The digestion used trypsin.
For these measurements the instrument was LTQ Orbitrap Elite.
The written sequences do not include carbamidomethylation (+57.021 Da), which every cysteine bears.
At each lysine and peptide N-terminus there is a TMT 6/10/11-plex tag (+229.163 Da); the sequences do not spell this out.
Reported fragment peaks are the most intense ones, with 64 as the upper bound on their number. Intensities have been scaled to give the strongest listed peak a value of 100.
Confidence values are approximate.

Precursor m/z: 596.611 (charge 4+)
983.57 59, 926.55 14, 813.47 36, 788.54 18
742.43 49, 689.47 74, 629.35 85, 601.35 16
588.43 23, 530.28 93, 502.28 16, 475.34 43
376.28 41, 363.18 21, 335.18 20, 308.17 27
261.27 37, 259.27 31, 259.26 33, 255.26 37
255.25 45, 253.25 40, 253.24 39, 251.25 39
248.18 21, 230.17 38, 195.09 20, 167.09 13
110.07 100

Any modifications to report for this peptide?
No.

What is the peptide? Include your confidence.
GNEVIAIGHLPGAHVTIVK
Probability correct: 99%
Competing matches: none

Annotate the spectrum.
imm(H) = 110.07, b3 = 530.28, b4 = 629.35, y4 = 689.47, b8 = 983.57, b5 = 742.43, y2 = 475.34, y1 = 376.28, cleaved tag = 230.17, b6 = 813.47, int(IGH) = 308.17, y3 = 588.43, int(PGAH) = 363.18, int(GH) = 195.09, y5 = 788.54, a3 = 502.28, a4 = 601.35, b7 = 926.55, int(GH-CO) = 167.09

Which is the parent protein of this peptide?
ER membrane protein complex subunit 1 (MGAL_10B057739, A0A8B6GS44), residues 209 to 227; it is shared, with other genes numbering 1.

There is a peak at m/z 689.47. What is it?
m/z 689.47: y4, the last 4 residues (TIVK), charge 1+.

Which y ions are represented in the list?
y1, y2, y3, y4 and y5.